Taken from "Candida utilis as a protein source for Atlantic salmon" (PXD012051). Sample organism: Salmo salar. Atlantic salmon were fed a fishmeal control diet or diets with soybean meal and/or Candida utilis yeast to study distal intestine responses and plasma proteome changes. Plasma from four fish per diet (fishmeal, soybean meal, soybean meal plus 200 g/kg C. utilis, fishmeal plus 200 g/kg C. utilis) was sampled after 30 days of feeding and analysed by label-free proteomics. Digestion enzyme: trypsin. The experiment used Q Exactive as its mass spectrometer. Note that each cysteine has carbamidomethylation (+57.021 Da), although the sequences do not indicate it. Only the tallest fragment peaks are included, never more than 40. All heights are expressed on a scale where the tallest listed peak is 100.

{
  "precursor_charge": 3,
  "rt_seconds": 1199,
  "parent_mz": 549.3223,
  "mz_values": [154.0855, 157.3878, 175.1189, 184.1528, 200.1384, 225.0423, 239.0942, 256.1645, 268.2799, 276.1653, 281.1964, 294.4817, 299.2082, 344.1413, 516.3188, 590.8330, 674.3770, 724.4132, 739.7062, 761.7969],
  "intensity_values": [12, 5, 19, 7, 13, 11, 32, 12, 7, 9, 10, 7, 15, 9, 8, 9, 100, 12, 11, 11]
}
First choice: AKVPAHAVITRPETR
Confidence in the match: 0.80
Neutral mass: 1644.945 Da
Identified fragments:
y12^2: 674.3770
y1: 175.1189
b3: 299.2082
b2: 200.1384
b3-H2O: 281.1964
y2: 276.1653